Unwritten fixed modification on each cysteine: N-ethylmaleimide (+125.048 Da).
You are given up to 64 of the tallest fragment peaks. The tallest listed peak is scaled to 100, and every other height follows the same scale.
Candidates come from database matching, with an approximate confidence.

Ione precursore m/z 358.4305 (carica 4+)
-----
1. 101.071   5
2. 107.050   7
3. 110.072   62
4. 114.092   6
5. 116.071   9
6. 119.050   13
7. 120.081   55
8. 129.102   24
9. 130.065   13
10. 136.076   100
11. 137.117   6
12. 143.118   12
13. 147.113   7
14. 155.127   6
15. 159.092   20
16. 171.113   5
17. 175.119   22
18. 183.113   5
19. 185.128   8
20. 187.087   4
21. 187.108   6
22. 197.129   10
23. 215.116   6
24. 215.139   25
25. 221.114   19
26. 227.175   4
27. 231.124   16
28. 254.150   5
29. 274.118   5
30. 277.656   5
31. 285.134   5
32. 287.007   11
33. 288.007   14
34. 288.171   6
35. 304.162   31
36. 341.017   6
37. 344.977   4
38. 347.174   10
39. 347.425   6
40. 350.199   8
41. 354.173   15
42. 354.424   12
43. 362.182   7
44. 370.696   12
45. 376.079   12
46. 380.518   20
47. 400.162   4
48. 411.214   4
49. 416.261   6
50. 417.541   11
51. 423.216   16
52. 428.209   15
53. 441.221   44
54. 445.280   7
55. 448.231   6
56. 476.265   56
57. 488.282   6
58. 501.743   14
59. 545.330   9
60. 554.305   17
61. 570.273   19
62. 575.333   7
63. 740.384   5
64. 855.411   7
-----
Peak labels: 136.08 = Imm-Y; 110.07 = Imm-H; 120.08 = Imm-F; 441.22 = y3; 304.16 = y2; 175.12 = y1; 159.09 = Imm-W; 380.52 = y8+++; 570.27 = y8++; 221.11 = y3++; 554.31 = y4; 423.22 = y9+++; 354.17 = precursor-NH3++++; 428.21 = y6++; 501.74 = y7++; 354.42 = precursor-NH3++++ isotope; 370.70 = y5++; 855.41 = y6; 362.18 = y5-NH3++; 215.12 = b3++; 740.38 = y5; 277.66 = y4++; 285.13 = int. HF; 400.16 = int. HFD; 411.21 = b3-H2O
Top hit: YKHFDWLHER [0.99]
Molecular formula: C68H91N19O16 | Calculated mass: 1429.6891 Da | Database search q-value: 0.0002 | From protein: Sorting nexin (SH3PX1, Q9NCC3) | Position in protein: 256-265 | Stretches of unproven order: none

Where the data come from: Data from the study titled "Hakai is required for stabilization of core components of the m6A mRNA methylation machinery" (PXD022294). The origin of the sample is Drosophila melanogaster. Sample details: strain: S2R+; material: cells; silac mix: Hakai knockdown (heavy) vs lacZ control knockdown (light), forward. The proteins had been digested by trypsin. The instrument was Q Exactive Plus, and the fragmentation method was HCD.